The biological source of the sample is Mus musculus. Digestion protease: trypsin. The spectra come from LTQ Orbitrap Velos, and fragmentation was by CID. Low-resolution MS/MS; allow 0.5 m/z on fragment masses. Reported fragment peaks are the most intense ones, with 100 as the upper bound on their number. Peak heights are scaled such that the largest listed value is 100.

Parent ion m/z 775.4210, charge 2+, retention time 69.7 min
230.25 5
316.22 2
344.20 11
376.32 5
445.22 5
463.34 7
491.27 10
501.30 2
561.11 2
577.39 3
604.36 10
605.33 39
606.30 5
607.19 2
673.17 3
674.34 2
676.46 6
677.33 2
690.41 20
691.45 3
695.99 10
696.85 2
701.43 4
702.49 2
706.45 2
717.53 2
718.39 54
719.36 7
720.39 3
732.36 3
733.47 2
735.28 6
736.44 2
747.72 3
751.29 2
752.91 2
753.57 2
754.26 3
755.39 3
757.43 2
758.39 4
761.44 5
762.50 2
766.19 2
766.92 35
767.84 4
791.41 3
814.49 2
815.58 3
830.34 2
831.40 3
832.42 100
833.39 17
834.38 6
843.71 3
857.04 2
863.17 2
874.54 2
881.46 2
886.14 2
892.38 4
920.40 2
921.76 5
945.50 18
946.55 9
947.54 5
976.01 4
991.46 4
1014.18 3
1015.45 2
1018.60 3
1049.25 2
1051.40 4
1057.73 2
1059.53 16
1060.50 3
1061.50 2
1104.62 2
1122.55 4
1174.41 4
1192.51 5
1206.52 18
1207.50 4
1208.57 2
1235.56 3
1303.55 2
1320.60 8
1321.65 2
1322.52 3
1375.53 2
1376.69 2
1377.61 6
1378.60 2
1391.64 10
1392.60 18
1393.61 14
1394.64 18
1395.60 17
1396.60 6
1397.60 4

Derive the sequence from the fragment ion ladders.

The neutral mass of the precursor (m/z 775.4210, 2+) is 1548.827 Da.

y ladder, read from the C-terminal end, beginning with water plus a proton (19.018):
y1 376.32: +357.30 = K(+229.16)
y2 604.36: +228.04 = C(+125.05)
y3 735.28: +130.92 = M
y4 832.42: +97.14 = P
y5 945.50: +113.08 = L/I
y6 1059.53: +114.03 = N
y7 1206.52: +146.99 = F
From the last y ion to the intact peptide (MH+): 343.31 = N with the terminal +229.16

Take a proton (1.007) as the start and read the b series from the N-terminus:
b1 344.20: +343.19 = N with the terminal +229.16
b2 491.27: +147.07 = F
b3 605.33: +114.06 = N
b4 718.39: +113.06 = L/I

So the match is (tmt)-NFNLPMC(nem)K(tmt), and its mass works out to 1548.820 Da. Note that the steps do not separate L from I.

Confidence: 99%
Peak annotations: [(316.22, "a1"), (344.20, "b1"), (376.32, "y1"), (463.34, "a2"), (491.27, "b2"), (577.39, "a3"), (604.36, "y2"), (605.33, "b3"), (606.30, "b3 isotope"), (690.41, "a4"), (701.43, "b4-NH3"), (702.49, "b4-NH3 isotope"), (718.39, "b4"), (719.36, "b4 isotope"), (735.28, "y3"), (736.44, "y3 isotope"), (832.42, "y4"), (833.39, "y4 isotope"), (945.50, "y5"), (1059.53, "y6"), (1060.50, "y6 isotope"), (1206.52, "y7"), (1207.50, "y7 isotope")]